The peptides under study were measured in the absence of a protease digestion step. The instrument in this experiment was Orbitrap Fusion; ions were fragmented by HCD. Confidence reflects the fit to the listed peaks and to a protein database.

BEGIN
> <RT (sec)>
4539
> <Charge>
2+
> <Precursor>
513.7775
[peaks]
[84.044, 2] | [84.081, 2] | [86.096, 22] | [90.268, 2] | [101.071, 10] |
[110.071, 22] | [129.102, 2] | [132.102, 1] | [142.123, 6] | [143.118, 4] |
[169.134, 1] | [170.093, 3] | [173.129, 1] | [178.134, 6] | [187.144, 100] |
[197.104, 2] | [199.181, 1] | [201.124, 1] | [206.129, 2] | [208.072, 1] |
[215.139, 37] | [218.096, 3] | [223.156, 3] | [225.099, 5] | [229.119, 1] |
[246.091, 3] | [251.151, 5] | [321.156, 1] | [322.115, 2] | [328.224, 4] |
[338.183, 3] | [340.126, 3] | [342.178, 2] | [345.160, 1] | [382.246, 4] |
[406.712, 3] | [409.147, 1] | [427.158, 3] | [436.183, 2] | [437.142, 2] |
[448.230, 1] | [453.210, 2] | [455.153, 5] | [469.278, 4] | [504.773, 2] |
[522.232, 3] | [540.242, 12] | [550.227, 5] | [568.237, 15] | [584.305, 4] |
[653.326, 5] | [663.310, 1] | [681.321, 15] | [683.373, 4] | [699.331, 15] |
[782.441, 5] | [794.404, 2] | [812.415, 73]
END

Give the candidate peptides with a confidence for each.
TILDDSHLL
Probability: 0.99
Close rivals: none

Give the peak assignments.
imm(L/I) = 86.096, imm(H) = 110.071, y1 = 132.102, a2 = 187.144, int. SH-28 = 197.104, int. LD-28 = 201.124, b2 = 215.139, int. HL-28 = 223.156, int. SH = 225.099, int. LD = 229.119, int. HL = 251.151, int. DSH-18 = 322.115, b3 = 328.224, int. SHL = 338.183, int. DSH = 340.126, y3 = 382.246, y7(2+) = 406.712, b8(2+) = 448.230, int. DSHL = 453.210, int. DDSH = 455.153, y4 = 469.278, parent-18(2+) = 504.773, y5 = 584.305, y6-18 = 681.321, y6 = 699.331, y7-18 = 794.404, y7 = 812.415
Further peaks fit a co-eluting peptide: NMVDIIHSV (2+), giving b2 = 246.091, y3 = 342.178, b3 = 345.160, y6 = 683.373, y7 = 782.441